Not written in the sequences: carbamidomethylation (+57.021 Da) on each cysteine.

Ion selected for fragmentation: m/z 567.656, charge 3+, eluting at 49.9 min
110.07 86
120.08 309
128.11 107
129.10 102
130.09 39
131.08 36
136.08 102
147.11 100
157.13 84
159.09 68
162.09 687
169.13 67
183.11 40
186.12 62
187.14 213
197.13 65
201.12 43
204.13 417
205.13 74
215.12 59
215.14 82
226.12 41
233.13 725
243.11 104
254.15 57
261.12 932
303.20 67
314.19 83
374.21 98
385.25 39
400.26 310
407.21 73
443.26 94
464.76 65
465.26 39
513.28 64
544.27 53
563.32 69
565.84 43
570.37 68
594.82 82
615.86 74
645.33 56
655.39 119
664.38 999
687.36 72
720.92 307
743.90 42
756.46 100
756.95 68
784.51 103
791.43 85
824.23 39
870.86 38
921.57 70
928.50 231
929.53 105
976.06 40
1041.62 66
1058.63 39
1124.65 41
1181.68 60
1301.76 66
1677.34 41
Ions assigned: 147.11: y(1), 204.13: y(2), 303.20: y(3), 400.26: y(4), 570.37: y(6), 1058.63: y(10), 615.86: y(12)(2+), 664.38: y(13)(2+), 443.26: y(13)(3+), 720.92: y(14)(2+), 261.12: b(2), 374.21: b(3), 594.82: b(11)(2+), 129.10: y(1)-18, 130.09: y(1)-17, 186.12: y(2)-18, 243.11: b(2)-18, 162.09: a(1), 233.13: a(2), 169.13: internal-PV-28, 187.14: internal-TL-28, 197.13: internal-PV, 215.14: internal-TL, 254.15: internal-PVG, 385.25: internal-TLGL, 407.21: internal-PTAH, 544.27: internal-PTAHH, 110.07: imm. H, 120.08: imm. F
Likeliest peptide: [+42.0106]-FALPTAHHTLGLPVGK
Assignment confidence: firm
Modifications: acetylation on the N-terminus
Elemental formula: C80H125N21O20
Theoretical neutral mass: 1699.9410 Da
Bond coverage: 10 of 15
Protein: NADH-cytochrome b5 reductase 1 (CYB5R1, Q9UHQ9)
Protein positions: 66-81
Organism: Homo sapiens
Stretches of unproven order: F1-A2, T5-A6, H7-L10

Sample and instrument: Sample species: Homo sapiens. Proteolysis: trypsin. Ions fragmented via HCD.